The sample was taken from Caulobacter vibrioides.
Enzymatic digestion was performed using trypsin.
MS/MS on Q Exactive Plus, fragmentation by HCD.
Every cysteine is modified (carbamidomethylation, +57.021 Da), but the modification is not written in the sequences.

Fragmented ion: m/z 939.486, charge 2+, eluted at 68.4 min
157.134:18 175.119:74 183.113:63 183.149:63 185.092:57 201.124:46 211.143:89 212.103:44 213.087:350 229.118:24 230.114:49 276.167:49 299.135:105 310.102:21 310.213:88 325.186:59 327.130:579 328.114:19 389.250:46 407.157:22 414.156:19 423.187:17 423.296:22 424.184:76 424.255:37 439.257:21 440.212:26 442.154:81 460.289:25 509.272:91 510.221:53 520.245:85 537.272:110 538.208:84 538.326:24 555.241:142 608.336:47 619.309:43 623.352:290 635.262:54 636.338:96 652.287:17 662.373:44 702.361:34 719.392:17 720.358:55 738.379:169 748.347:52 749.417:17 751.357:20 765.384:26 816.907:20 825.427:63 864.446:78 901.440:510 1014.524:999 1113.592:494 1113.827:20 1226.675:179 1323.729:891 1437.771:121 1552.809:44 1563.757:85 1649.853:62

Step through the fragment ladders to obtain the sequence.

Neutral precursor mass: 1876.957 Da, from m/z 939.486 at charge 2+.

From the C-terminus, the y series, with water plus one proton (19.018) as its origin:
y1 175.119: +156.101 = R
y2 276.167: +101.048 = T
y3 389.250: +113.083 = L/I
y4 460.289: +71.039 = A
y5 623.352: +163.063 = Y
y6 738.379: +115.027 = D
y7 901.440: +163.061 = Y
y8 1014.524: +113.084 = L/I
y9 1113.592: +99.068 = V
y10 1226.675: +113.083 = L/I
y11 1323.729: +97.054 = P
y12 1437.771: +114.042 = N
y13 1552.809: +115.038 = D
y14 1649.853: +97.044 = P
How far from the last y ion to MH+? 228.11 = a gap that fits D + L/I, or E + V, or M + P (order open)

The b ladder begins at 1.007 (a proton) and is read from the N-terminus:
b2 229.118: +228.111 = a gap that fits D + L/I, or E + V, or M + P (order open)
b ion 555.241: +326.123 = a mass that would fit Y + Y
b ion 652.287: +97.046 = P
b ion 765.384: +113.097 = L/I
b ion 864.446: +99.062 = V

These singly charged ions give only part of the sequence: [228.111 Da]PDNPLVLYDYALTR. Any L could be I.

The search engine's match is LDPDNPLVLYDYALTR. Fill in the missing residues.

LD weighs 228.111, for the gap of 228.111.
Total: 1876.957 Da calculated, 1876.957 Da from the precursor.

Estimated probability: 99%
Annotated peaks: 175.119 y1; 276.167 y2; 389.250 y3; 460.289 y4; 623.352 y5; 738.379 y6; 901.440 y7; 1014.524 y8; 1113.592 y9; 1226.675 y10; 1323.729 y11; 662.373 y11²⁺; 1437.771 y12; 719.392 y12²⁺; 1552.809 y13; 1649.853 y14; 825.427 y14²⁺; 229.118 b2; 555.241 b5; 652.287 b6; 765.384 b7; 864.446 b8; 423.187 b4-H2O; 635.262 b6-NH3; 748.347 b7-NH3; 201.124 a2; 183.149 internal-PL-CO; 185.092 internal-DP-CO; 211.143 internal-PL; 212.103 internal-NP; 213.087 internal-DP; 310.213 internal-PLV; 325.186 internal-NPL; 327.130 internal-PDN; 328.114 internal-DPD; 423.296 internal-PLVL; 424.184 internal-PDNP; 424.255 internal-NPLV; 440.212 internal-DNPL; 442.154 internal-DPDN; 636.338 internal-PDNPLV